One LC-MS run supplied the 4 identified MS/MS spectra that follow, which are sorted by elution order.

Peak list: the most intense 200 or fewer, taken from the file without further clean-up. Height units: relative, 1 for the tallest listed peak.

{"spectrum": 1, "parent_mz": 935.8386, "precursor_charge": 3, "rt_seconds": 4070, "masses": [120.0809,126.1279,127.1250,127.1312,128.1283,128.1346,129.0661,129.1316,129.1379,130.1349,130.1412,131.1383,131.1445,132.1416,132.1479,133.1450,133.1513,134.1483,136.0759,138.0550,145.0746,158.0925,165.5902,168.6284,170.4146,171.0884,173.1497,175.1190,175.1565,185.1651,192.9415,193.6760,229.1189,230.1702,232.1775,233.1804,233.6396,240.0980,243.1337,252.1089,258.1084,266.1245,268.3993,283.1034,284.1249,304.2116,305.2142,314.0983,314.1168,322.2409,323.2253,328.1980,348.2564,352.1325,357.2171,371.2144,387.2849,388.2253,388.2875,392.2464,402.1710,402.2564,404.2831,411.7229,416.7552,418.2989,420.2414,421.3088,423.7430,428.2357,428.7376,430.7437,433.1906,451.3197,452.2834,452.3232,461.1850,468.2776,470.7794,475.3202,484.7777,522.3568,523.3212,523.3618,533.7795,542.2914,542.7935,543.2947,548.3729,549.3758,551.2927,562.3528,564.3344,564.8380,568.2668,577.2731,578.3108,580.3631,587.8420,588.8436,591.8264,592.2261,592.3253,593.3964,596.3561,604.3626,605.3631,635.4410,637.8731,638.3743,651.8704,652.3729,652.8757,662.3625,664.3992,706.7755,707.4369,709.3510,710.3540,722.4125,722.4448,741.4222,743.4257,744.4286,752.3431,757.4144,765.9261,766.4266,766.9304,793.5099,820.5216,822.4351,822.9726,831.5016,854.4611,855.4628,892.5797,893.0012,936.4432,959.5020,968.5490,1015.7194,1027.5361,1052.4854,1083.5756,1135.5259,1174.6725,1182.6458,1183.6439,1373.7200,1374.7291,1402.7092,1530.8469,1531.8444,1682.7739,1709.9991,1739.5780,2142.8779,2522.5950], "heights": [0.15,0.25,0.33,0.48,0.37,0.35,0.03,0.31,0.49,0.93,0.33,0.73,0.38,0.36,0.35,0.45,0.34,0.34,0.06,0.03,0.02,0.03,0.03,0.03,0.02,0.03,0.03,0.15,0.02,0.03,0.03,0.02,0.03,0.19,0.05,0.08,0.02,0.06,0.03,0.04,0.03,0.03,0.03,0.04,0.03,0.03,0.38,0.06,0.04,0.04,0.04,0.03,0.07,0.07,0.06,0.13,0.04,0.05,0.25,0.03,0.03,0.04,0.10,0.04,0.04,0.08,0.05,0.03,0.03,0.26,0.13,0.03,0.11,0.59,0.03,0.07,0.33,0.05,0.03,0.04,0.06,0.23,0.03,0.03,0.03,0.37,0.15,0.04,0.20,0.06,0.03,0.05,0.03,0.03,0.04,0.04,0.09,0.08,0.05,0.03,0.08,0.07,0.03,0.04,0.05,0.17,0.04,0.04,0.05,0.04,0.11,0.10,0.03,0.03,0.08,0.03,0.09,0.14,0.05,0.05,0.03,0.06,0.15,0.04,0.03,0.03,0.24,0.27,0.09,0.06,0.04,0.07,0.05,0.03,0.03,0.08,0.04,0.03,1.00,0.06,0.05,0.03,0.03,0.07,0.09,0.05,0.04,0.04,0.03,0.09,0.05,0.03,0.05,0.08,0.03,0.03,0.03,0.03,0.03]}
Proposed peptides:
1. [TMTpro]-LGEHNINVLEGDEQFVNAAK[TMTpro]	confident
Intensity explained: 53%
Assigned peaks:
* 120.0809 = Imm-F
* 126.1279 = tag reporter
* 127.1250 = tag reporter
* 127.1312 = tag reporter
* 128.1283 = tag reporter
* 128.1346 = tag reporter
* 129.1316 = tag reporter
* 129.1379 = tag reporter
* 130.1349 = tag reporter
* 130.1412 = tag reporter
* 131.1383 = tag reporter
* 131.1445 = tag reporter
* 132.1416 = tag reporter
* 132.1479 = tag reporter
* 133.1450 = tag reporter
* 133.1513 = tag reporter
* 134.1483 = tag reporter
* 305.2142 = tag ion
* 371.2144 = b4++
* 418.2989 = b1
* 428.2357 = b5++
* 428.7376 = b5++ isotope
* 451.3197 = y1
* 452.3232 = y1 isotope
* 475.3202 = b2
* 484.7777 = b6++
* 522.3568 = y2
* 523.3618 = y2 isotope
* 593.3964 = y3
* 604.3626 = b3
* 605.3631 = b3 isotope
* 707.4369 = y4
* 741.4222 = b4
* 855.4628 = b5
* 968.5490 = b6
Probable co-eluting peptide: [TMTpro]-DSAMIDDTVVIPSHQVSALAK[TMTpro], 3+, precursor 935.85. Ions: b3 578.3108, y3 635.4410, b4 709.3510, y5 793.5099, b5 822.4351, y6 892.5797, b7 1052.4854

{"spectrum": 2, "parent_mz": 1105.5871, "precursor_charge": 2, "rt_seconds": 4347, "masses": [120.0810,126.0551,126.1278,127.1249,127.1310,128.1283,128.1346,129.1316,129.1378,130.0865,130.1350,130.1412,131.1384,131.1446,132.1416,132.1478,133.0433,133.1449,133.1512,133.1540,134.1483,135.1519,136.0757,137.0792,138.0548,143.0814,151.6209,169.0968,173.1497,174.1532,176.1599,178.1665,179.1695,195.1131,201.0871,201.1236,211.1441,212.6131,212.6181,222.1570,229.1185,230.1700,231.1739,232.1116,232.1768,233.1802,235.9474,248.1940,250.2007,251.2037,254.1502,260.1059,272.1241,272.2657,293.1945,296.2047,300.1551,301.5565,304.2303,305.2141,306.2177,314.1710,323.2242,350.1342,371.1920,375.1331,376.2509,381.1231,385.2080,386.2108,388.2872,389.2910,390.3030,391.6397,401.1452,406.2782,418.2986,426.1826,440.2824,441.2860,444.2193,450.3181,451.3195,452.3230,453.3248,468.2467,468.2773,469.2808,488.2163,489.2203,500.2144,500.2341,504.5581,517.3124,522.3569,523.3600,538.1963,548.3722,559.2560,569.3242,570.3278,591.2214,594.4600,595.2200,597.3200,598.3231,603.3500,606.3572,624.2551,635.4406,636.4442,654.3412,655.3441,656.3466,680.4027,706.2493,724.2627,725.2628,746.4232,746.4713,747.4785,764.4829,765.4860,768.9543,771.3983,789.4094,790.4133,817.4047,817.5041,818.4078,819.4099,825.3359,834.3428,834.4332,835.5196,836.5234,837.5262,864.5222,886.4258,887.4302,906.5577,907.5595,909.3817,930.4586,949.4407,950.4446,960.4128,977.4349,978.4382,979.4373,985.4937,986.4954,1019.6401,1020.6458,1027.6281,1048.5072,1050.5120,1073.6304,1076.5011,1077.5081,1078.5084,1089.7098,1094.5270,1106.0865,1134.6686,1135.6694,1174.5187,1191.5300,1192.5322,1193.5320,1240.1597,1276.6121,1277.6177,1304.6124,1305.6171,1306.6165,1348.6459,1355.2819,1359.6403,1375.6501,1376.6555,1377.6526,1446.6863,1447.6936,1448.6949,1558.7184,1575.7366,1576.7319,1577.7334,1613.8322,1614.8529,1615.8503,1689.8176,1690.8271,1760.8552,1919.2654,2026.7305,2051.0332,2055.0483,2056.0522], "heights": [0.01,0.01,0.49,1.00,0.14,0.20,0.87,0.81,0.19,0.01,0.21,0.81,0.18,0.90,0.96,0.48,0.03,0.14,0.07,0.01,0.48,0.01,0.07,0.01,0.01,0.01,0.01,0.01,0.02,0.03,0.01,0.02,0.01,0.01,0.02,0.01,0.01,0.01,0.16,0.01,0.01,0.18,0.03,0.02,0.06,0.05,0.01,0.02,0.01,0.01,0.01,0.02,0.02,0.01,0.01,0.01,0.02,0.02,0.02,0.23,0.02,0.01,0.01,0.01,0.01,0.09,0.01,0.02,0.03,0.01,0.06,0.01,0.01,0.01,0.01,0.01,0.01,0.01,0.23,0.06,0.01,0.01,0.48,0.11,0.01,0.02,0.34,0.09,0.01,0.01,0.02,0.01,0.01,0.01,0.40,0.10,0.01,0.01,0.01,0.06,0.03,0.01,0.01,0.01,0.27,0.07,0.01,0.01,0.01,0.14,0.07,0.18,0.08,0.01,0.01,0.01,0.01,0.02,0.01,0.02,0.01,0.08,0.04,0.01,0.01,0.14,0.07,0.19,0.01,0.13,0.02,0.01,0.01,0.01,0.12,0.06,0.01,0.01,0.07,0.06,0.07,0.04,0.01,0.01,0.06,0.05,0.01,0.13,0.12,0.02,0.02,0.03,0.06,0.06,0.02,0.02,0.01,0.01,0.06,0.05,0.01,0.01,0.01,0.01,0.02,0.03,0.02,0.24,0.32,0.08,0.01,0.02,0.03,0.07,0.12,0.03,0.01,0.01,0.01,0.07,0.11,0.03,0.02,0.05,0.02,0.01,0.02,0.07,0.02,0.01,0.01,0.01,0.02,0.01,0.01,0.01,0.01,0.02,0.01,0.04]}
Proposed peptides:
1. [TMTpro]-YEGYC[Carbamidomethyl]VDLAAEIAK[TMTpro]	confident
Intensity explained: 87%
Organism: Rattus norvegicus
Assigned peaks:
* 126.1278 = tag reporter
* 127.1249 = tag reporter
* 127.1310 = tag reporter
* 128.1283 = tag reporter
* 128.1346 = tag reporter
* 129.1316 = tag reporter
* 129.1378 = tag reporter
* 130.1350 = tag reporter
* 130.1412 = tag reporter
* 131.1384 = tag reporter
* 131.1446 = tag reporter
* 132.1416 = tag reporter
* 132.1478 = tag reporter
* 133.0433 = Imm-C(cam)
* 133.1449 = tag reporter
* 133.1512 = tag reporter
* 133.1540 = tag reporter
* 134.1483 = tag reporter
* 135.1519 = tag reporter
* 136.0757 = Imm-Y
* 137.0792 = Imm-Y isotope
* 143.0814 = AA internal
* 201.0871 = AE internal
* 201.1236 = DL-CO internal
* 229.1185 = DL internal
* 232.1116 = C[Carbamidomethyl]V-CO internal
* 260.1059 = C[Carbamidomethyl]V internal
* 272.1241 = AAE internal
* 300.1551 = DLA internal
* 305.2141 = tag ion
* 306.2177 = tag ion isotope
* 314.1710 = AEI internal
* 350.1342 = EGY internal
* 371.1920 = DLAA internal
* 375.1331 = C[Carbamidomethyl]VD internal
* 381.1231 = GYC[Carbamidomethyl] internal
* 385.2080 = LAAE internal
* 386.2108 = LAAE internal isotope
* 440.2824 = a1
* 441.2860 = a1 isotope
* 451.3195 = y1
* 452.3230 = y1 isotope
* 453.3248 = y1 2nd isotope
* 468.2773 = b1
* 469.2808 = b1 isotope
* 488.2163 = C[Carbamidomethyl]VDL internal
* 522.3569 = y2
* 523.3600 = y2 isotope
* 538.1963 = YC[Carbamidomethyl]VD internal
* 569.3242 = a2
* 570.3278 = a2 isotope
* 597.3200 = b2
* 598.3231 = b2 isotope
* 635.4406 = y3
* 636.4442 = y3 isotope
* 654.3412 = b3
* 655.3441 = b3 isotope
* 656.3466 = b3 2nd isotope
* 746.4713 = y4-H2O
* 747.4785 = y4-H2O isotope
* 764.4829 = y4
* 765.4860 = y4 isotope
* 789.4094 = a4
* 790.4133 = a4 isotope
* 817.4047 = b4
* 817.5041 = y5-H2O
* 818.4078 = b4 isotope
* 819.4099 = b4 2nd isotope
* 835.5196 = y5
* 836.5234 = y5 isotope
* 837.5262 = y5 2nd isotope
* 906.5577 = y6
* 907.5595 = y6 isotope
* 949.4407 = a5
* 950.4446 = a5 isotope
* 977.4349 = b5
* 978.4382 = b5 isotope
* 979.4373 = b5 2nd isotope
* 1019.6401 = y7
* 1020.6458 = y7 isotope
* 1048.5072 = a6
* 1076.5011 = b6
* 1077.5081 = b6 isotope
* 1078.5084 = b6 2nd isotope
* 1134.6686 = y8
* 1191.5300 = b7
* 1192.5322 = b7 isotope
* 1193.5320 = b7 2nd isotope
* 1276.6121 = a8
* 1277.6177 = a8 isotope
* 1304.6124 = b8
* 1375.6501 = b9
* 1376.6555 = b9 isotope
* 1377.6526 = b9 2nd isotope
* 1446.6863 = b10
* 1575.7366 = b11

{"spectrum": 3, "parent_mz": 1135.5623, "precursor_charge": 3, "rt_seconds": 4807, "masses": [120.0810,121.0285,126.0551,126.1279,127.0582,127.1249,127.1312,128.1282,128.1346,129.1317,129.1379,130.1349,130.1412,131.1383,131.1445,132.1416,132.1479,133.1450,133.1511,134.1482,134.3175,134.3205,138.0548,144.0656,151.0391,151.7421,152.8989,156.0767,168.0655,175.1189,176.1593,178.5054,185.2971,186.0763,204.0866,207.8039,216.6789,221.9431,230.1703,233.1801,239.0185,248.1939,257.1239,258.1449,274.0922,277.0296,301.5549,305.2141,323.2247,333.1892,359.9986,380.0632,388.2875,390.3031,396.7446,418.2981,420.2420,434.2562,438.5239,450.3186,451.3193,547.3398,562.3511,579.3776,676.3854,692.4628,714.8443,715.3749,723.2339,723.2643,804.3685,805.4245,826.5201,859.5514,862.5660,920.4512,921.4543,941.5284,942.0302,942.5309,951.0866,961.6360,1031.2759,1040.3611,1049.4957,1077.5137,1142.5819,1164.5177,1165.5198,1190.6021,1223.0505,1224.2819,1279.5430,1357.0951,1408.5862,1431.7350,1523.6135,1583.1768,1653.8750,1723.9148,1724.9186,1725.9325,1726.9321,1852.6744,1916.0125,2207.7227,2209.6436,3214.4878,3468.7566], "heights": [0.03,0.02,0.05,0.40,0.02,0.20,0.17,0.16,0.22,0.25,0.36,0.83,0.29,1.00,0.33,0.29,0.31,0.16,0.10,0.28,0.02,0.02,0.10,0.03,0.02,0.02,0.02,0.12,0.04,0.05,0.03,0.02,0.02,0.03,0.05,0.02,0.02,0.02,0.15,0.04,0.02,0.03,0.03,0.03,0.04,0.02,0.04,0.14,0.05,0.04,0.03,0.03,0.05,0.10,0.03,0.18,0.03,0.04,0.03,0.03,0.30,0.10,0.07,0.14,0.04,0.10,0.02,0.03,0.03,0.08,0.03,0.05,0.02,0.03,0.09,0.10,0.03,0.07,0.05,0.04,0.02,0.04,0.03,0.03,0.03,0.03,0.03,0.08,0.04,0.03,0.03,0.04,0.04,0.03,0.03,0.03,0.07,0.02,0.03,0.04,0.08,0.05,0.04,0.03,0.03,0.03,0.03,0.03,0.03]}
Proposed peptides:
1. [TMTpro]-LEEEDEDDEDGERGC[Carbamidomethyl]TFLVGLIQK[TMTpro]	confident
Intensity explained: 75%
Assigned peaks:
* 120.0810 = Imm-F
* 126.1279 = tag reporter
* 127.1249 = tag reporter
* 127.1312 = tag reporter
* 128.1282 = tag reporter
* 128.1346 = tag reporter
* 129.1317 = tag reporter
* 129.1379 = tag reporter
* 130.1349 = tag reporter
* 130.1412 = tag reporter
* 131.1383 = tag reporter
* 131.1445 = tag reporter
* 132.1416 = tag reporter
* 132.1479 = tag reporter
* 133.1450 = tag reporter
* 133.1511 = tag reporter
* 134.1482 = tag reporter
* 305.2141 = tag ion
* 390.3031 = a1
* 418.2981 = b1
* 451.3193 = y1
* 547.3398 = b2
* 562.3511 = y2-NH3
* 579.3776 = y2
* 676.3854 = b3
* 692.4628 = y3
* 805.4245 = b4
* 862.5660 = y5
* 920.4512 = b5
* 921.4543 = b5 isotope
* 941.5284 = y14++
* 942.0302 = y14++ isotope
* 942.5309 = y14++ 2nd isotope
* 961.6360 = y6
* 1049.4957 = b6
* 1164.5177 = b7
* 1165.5198 = b7 isotope
* 1279.5430 = b8
* 1357.0951 = b21++
* 1408.5862 = b9
* 1523.6135 = b10

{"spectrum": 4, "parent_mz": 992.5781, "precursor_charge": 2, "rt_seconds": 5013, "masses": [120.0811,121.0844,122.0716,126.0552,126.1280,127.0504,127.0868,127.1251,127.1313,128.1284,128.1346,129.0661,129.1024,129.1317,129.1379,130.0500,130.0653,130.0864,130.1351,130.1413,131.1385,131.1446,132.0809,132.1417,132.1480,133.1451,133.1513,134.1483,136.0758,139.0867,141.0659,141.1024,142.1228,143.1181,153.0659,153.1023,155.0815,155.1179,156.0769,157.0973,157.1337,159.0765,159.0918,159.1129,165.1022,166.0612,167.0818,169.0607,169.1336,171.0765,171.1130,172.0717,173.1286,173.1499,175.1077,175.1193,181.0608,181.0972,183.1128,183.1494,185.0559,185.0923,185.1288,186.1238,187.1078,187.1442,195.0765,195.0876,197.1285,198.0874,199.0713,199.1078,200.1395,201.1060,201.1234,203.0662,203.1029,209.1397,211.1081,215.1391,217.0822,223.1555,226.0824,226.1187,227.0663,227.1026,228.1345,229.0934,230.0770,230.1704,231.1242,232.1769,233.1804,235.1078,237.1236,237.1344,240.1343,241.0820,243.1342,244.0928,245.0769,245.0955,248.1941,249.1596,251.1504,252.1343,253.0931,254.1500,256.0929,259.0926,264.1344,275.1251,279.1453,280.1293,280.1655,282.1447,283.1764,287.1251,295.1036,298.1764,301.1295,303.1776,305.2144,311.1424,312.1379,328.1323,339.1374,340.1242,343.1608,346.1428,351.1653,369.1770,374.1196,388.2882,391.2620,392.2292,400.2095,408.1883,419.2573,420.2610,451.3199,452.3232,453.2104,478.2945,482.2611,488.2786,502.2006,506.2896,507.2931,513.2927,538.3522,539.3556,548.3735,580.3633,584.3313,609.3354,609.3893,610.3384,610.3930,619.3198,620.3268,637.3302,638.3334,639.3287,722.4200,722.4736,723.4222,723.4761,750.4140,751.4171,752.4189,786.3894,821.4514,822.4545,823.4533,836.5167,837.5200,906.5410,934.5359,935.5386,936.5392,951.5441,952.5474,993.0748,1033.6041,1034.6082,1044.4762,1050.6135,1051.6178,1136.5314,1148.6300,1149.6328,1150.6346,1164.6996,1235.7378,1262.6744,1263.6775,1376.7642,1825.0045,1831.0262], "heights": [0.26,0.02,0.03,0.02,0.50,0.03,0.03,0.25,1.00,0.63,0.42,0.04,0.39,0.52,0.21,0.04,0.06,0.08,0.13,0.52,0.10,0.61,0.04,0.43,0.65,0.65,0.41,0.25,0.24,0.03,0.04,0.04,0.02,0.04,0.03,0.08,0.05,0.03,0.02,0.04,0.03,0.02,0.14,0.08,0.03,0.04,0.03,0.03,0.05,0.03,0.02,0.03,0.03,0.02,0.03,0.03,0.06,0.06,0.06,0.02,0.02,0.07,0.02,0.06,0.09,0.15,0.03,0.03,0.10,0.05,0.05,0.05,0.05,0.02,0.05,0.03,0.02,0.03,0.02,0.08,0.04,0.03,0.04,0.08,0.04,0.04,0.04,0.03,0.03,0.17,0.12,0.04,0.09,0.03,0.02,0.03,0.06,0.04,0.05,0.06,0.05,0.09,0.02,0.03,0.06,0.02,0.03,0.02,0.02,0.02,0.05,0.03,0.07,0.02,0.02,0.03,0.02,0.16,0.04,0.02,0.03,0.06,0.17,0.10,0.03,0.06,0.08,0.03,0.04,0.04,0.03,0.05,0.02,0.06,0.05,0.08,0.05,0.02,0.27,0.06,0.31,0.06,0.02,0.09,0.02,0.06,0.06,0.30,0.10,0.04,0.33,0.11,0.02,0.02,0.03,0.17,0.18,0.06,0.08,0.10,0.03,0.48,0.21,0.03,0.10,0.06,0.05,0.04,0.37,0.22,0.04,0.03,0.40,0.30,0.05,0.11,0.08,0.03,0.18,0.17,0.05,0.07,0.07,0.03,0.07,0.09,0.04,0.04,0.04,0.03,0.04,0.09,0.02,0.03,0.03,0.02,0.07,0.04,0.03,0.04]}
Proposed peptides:
1. [TMTpro]-NSMIALVDNLASK[TMTpro]	confident
Intensity explained: 67%
Organism: Rattus norvegicus
Assigned peaks:
* 126.1280 = tag reporter
* 127.1251 = tag reporter
* 127.1313 = tag reporter
* 128.1284 = tag reporter
* 128.1346 = tag reporter
* 129.1317 = tag reporter
* 129.1379 = tag reporter
* 130.1351 = tag reporter
* 130.1413 = tag reporter
* 131.1385 = tag reporter
* 131.1446 = tag reporter
* 132.1417 = tag reporter
* 132.1480 = tag reporter
* 133.1451 = tag reporter
* 133.1513 = tag reporter
* 134.1483 = tag reporter
* 141.0659 = AS-H2O internal
* 157.1337 = IA-CO internal
* 159.0765 = AS internal
* 185.1288 = IA internal
* 200.1395 = NL-CO internal
* 228.1345 = NL internal
* 230.0770 = DN internal
* 305.2144 = tag ion
* 343.1608 = DNL internal
* 391.2620 = a1
* 419.2573 = b1
* 420.2610 = b1 isotope
* 451.3199 = y1
* 452.3232 = y1 isotope
* 478.2945 = a2
* 488.2786 = b2-H2O
* 506.2896 = b2
* 507.2931 = b2 isotope
* 538.3522 = y2
* 539.3556 = y2 isotope
* 609.3354 = a3
* 609.3893 = y3
* 610.3384 = a3 isotope
* 610.3930 = y3 isotope
* 619.3198 = b3-H2O
* 620.3268 = b3-H2O isotope
* 637.3302 = b3
* 638.3334 = b3 isotope
* 722.4200 = a4
* 722.4736 = y4
* 723.4222 = a4 isotope
* 723.4761 = y4 isotope
* 750.4140 = b4
* 751.4171 = b4 isotope
* 752.4189 = b4 2nd isotope
* 821.4514 = b5
* 822.4545 = b5 isotope
* 823.4533 = b5 2nd isotope
* 836.5167 = y5
* 837.5200 = y5 isotope
* 906.5410 = a6
* 934.5359 = b6
* 935.5386 = b6 isotope
* 936.5392 = b6 2nd isotope
* 951.5441 = y6
* 952.5474 = y6 isotope
* 1033.6041 = b7
* 1034.6082 = b7 isotope
* 1050.6135 = y7
* 1051.6178 = y7 isotope
* 1148.6300 = b8
* 1262.6744 = b9

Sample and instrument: Biological source: Rattus norvegicus. Whole brain lysed in urea, Lys-C and trypsin digestion, 11-plex or 16-plex TMT labelling, offline basic reversed-phase fractionation, acidic LC-MS/MS on Orbitrap Fusion. Conditions of this sample: material: whole brain. The digesting enzyme was trypsin. Spectra from Orbitrap Fusion, fragmentation method HCD.